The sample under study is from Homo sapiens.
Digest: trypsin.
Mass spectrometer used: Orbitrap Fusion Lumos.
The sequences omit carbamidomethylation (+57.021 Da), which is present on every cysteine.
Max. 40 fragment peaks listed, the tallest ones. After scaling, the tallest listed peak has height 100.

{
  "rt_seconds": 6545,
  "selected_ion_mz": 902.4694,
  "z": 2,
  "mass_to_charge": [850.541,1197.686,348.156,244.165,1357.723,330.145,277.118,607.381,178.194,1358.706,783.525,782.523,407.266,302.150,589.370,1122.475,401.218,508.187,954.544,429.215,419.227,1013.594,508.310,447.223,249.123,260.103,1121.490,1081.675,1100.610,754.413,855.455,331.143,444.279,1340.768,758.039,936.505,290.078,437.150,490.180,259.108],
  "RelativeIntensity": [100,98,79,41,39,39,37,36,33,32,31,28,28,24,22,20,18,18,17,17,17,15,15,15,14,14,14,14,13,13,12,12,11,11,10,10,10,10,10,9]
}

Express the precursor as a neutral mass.
Neutral mass = 2 × (m/z − 1.00728) = 1802.924 Da.

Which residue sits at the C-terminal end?
K (lysine).

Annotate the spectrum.
244.165,y2
249.123,a2
259.108,b2-18
277.118,b2
330.145,b3-18
331.143,internal AVC
348.156,b3
407.266,internal PPIV
419.227,a4
429.215,b4-18
444.279,y4
447.223,b4
508.187,internal CPSY
508.310,internal PPIVT
607.381,internal PPIVTV
850.541,y8
1013.594,y9
1197.686,y11
1357.723,y12

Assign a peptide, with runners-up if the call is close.
EFAVCPSYPPIVTVPK
Confidence in the match: firm

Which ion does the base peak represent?
It is y8 at m/z 850.541: the last 8 residues (PPIVTVPK), charge 1+.

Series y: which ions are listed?
y2, y4, y8, y9, y11 and y12.